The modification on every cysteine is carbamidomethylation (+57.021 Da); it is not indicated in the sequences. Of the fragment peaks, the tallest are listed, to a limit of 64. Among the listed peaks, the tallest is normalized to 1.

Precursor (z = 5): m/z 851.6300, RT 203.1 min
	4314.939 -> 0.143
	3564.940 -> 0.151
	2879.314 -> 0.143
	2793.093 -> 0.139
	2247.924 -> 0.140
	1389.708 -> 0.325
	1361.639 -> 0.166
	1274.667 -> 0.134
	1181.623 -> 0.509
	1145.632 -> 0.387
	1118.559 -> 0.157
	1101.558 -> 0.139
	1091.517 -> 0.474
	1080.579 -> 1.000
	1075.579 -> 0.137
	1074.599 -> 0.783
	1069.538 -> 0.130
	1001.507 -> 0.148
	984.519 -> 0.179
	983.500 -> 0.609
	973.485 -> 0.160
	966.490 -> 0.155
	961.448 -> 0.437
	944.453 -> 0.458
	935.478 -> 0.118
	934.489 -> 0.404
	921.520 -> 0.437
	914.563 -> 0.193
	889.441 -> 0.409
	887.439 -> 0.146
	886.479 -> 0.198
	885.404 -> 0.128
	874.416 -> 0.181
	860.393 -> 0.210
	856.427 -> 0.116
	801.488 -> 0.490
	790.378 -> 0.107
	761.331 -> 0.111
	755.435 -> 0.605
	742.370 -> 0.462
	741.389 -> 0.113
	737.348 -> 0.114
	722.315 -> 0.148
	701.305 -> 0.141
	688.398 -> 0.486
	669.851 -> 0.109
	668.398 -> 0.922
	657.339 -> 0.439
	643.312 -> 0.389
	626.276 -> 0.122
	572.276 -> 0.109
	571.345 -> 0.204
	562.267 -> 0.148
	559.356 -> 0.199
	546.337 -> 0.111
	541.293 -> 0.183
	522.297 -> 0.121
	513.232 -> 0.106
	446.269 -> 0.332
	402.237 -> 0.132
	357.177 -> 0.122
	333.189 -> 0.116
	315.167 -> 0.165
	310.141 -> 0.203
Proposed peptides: {"ADKQEAVFEN[+0.9840]LDKPGETQVISYEMLHVTPPMSPPDVLK": "45%", "ADKQEAVFENLDKPGETQVISYEMLHVTPPMSPPDVLK via the M+1 peak": "35%", "ADKQEAVFENLDKPGETQ[+0.9840]VISYEMLHVTPPMSPPDVLK": "5%"}
Neutral mass: 4253.114 Da
Marked peaks (best match):
1080.579	y10
668.398	y6
755.435	y7
1181.623	y11
742.370	b7
889.441	b8
643.312	b6
571.345	y5
310.141	internal PPD
886.479	y8
1361.639	b12
315.167	b3
1118.559	y20-NH3++
966.490	y9-NH3
887.439	y16-NH3++
626.276	b6-NH3
522.297	internal PPDVL
572.276	b5
513.232	internal PGETQ

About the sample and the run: The sample was sourced from Homo sapiens. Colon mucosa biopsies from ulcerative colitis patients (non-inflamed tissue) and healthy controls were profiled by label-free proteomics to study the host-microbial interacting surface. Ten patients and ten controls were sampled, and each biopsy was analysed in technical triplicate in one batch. Recorded for this sample: material: colon mucosa biopsy (sigmoid); clinical group: ulcerative colitis (non-inflamed tissue); method: nanoLC C18, Q Exactive Plus, positive DDA, label-free. Proteins were subjected to digestion with trypsin. Fragmentation method: HCD.